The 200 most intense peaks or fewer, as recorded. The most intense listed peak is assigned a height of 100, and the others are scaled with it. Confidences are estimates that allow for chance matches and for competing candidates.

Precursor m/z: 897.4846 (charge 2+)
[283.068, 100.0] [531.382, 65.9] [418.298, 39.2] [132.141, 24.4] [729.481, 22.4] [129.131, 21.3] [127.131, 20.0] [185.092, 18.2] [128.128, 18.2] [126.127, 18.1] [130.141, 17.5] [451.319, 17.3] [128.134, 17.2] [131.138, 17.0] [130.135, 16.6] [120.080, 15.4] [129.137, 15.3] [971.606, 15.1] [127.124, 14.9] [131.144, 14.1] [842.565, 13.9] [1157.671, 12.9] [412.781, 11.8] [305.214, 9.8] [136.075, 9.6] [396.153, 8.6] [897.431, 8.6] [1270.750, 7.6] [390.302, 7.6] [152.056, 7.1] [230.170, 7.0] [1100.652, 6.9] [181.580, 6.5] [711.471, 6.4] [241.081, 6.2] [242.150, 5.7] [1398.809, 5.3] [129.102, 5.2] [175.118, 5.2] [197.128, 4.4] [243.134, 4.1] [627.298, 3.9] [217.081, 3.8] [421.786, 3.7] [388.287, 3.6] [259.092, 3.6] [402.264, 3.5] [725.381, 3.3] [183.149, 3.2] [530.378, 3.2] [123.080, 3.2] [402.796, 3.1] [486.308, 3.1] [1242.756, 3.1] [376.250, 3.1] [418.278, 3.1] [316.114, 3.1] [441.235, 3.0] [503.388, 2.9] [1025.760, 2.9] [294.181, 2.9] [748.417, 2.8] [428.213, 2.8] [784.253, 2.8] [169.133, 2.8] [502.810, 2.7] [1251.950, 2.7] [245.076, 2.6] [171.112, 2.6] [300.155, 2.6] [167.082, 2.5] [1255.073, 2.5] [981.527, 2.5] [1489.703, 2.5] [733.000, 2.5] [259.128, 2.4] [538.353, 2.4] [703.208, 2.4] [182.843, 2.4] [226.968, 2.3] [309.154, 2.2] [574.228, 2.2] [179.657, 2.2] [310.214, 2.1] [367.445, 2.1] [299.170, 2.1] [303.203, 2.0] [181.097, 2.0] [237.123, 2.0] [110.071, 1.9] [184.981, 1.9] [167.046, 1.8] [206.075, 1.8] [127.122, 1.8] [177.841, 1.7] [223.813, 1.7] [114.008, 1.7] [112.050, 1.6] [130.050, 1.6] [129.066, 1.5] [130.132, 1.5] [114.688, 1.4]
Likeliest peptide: (tmtpro)-IIPTLEEGLQLPS(ph) (very high)
PTMs: a TMTpro tag on the N-terminus and phosphorylation on S13 | Chemical formula: C72[13C]7H134N15[15N]2O27P | Matched intensity: 74% | Bonds covered: 10 of 12 | Organism: Mus musculus | Neutral mass: 1792.955 Da | Cleavage: one end was not made by the enzyme
Assignments: reporter = 126.127, reporter = 127.122, reporter = 127.124, reporter = 127.131, reporter = 128.128, reporter = 128.134, reporter = 129.131, reporter = 129.137, reporter = 130.132, reporter = 130.135, reporter = 130.141, reporter = 131.138, reporter = 131.144, reporter = 132.141, internal GL = 171.112, y2-H3PO4 = 185.092, internal EE-H2O = 241.081, internal LQ = 242.150, internal LE = 243.134, internal EE = 259.092, y2 = 283.068, internal GLQ = 299.170, internal EGL = 300.155, cleaved tag = 305.214, internal EEG = 316.114, a1 = 390.302, y3 = 396.153, b1 = 418.298, internal EGLQ = 428.213, internal PTLE = 441.235, a2 = 503.388, b2 = 531.382, internal PTLEEG = 627.298, b4-H2O = 711.471, y7-H3PO4 = 725.381, b4 = 729.481, b5 = 842.565, b6 = 971.606, b7 = 1100.652, b8 = 1157.671, a9 = 1242.756, b9 = 1270.750, b10 = 1398.809

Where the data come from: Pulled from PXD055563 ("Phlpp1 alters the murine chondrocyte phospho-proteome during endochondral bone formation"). The material is from Mus musculus. Experimental condition: material: chondrocytes; extract: phosphopeptide enriched (Fe-NTA); fraction: 02. Digestion of the proteins employed trypsin. Mass spectrometer used: Orbitrap Fusion Lumos.